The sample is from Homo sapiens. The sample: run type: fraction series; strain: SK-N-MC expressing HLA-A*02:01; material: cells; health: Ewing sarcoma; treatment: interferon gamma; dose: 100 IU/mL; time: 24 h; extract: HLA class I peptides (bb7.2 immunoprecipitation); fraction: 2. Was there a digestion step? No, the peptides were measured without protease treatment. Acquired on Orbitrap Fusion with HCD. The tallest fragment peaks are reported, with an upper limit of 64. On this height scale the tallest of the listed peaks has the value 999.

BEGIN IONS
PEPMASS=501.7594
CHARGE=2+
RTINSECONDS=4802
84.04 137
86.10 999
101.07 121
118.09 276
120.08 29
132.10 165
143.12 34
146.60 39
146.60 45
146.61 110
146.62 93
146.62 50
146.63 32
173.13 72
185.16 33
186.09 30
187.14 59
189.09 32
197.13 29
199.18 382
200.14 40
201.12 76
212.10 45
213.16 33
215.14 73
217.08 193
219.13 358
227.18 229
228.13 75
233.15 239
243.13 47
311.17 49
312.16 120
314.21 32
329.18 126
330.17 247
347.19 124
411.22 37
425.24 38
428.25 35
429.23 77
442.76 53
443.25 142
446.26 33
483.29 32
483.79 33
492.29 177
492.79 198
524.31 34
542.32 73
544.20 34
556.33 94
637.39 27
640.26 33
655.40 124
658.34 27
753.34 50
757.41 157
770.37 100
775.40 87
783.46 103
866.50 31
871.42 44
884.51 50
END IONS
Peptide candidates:
#1 GQDNELITL, 0.75
#2 EIQGENVTL, 0.10
Neutral mass: 1001.504 Da
Peaks accounted for, taking the likeliest candidate: immonium L/I (86.10); y2 (233.15); y1 (132.10); immonium E-H2O (84.04); immonium Q (101.07); b7 (770.37); y2-H2O (215.14); b7-NH3 (753.34); b8 (871.42); b5 (544.20); b6-NH3 (640.26); b2 (186.09)
Looks chimeric with: IISELVQTV, 2+, precursor 501.30. Ions: y1 (118.09); y2 (219.13); b2 (227.18); b3 (314.21); y3 (347.19); b4 (443.25); y4 (446.26); b5 (556.33); b6 (655.40); b7 (783.46); b8 (884.51)